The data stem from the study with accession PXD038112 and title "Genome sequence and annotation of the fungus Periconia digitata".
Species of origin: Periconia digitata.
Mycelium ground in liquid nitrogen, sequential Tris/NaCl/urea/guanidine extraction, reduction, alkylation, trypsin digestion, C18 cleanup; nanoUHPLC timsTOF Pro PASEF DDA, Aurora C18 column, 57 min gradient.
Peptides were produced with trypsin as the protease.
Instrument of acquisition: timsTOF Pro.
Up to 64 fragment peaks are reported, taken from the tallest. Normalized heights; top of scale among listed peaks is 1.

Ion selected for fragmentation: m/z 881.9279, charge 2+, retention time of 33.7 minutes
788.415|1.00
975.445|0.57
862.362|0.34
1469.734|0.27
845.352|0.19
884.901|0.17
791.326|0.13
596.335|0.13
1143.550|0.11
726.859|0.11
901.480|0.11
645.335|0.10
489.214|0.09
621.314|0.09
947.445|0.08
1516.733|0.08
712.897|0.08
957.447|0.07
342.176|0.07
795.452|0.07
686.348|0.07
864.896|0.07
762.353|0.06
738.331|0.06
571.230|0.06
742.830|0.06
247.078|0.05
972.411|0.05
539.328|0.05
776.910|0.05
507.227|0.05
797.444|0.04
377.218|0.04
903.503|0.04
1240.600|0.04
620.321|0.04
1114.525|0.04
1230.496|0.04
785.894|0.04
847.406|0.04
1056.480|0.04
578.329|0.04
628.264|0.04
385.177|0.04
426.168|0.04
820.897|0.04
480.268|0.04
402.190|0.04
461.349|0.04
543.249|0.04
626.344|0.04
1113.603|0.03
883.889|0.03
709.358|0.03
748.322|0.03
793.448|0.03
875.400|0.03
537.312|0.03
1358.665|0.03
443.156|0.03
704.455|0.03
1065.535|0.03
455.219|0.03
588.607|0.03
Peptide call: NAQEQGYAIPAINVTSS
Estimated confidence: fairly confident
Could also be: nothing close
Monoisotopic mass: 1761.8533 Da
Precursor error: -6.9 ppm
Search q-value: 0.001
Protein match: Fructose-bisphosphate aldolase (PDIGIT_LOCUS13135, A0A9W4UQG6)
Position in protein: 25-41
Taxon: Periconia digitata
Order taken from the database: N1-G6, P10-A11, I12-V14, T15-S17
Fragment ions: y6 620.321, y8 788.415, b6 628.264, b7 791.326, b8 862.362, b9 975.445, b14 1469.734, a9 947.445, internal PAINVT 596.335